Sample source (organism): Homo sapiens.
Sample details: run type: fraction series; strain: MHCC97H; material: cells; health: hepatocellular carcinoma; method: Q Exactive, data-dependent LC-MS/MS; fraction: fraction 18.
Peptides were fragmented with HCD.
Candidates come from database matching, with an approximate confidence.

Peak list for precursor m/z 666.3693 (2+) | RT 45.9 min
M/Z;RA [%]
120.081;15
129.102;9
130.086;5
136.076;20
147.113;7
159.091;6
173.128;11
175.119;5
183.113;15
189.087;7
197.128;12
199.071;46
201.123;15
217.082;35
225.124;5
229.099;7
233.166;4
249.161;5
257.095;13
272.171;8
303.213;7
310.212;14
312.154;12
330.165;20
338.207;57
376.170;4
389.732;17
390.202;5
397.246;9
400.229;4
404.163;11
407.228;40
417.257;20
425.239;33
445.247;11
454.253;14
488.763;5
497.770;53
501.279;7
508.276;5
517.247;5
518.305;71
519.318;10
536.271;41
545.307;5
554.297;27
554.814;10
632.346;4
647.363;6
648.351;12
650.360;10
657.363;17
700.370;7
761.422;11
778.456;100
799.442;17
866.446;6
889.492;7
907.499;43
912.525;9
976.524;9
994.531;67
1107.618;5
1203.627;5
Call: (pyro)-QLLSELFTNRK (0.80); (pyro)-QLISELFTNRK (0.20)
Fragment ions for the leading candidate: 120.081 -> Imm-F | 129.102 -> y_1-H2O | 130.086 -> y_1-NH3 | 147.113 -> y_1 | 173.128 -> int(LS-CO) | 183.113 -> int(LS-H2O) | 189.087 -> int(SE-CO) | 197.128 -> a_2 | 199.071 -> int(SE-H2O) | 201.123 -> int(LS) | 217.082 -> int(SE) | 225.124 -> b_2 | 303.213 -> y_2 | 310.212 -> a_3 | 312.154 -> int(LSE-H2O) | 330.165 -> int(LSE) | 338.207 -> b_3 | 389.732 -> y_6^2 | 390.202 -> int(ELF) | 397.246 -> a_4 | 400.229 -> y_3-NH3 | 407.228 -> b_4-H2O | 417.257 -> y_3 | 425.239 -> b_4 | 445.247 -> y_7-H2O^2 | 454.253 -> y_7^2 | 488.763 -> y_8-H2O^2 | 497.770 -> y_8^2 | 501.279 -> y_4-NH3 | 518.305 -> y_4 | 536.271 -> b_5-H2O | 545.307 -> y_9-H2O^2 | 647.363 -> y_5-H2O | 648.351 -> y_5-NH3 | 657.363 -> precursor-H2O^2 | 778.456 -> y_6 | 889.492 -> y_7-H2O | 907.499 -> y_7 | 976.524 -> y_8-H2O | 994.531 -> y_8 | 1107.618 -> y_9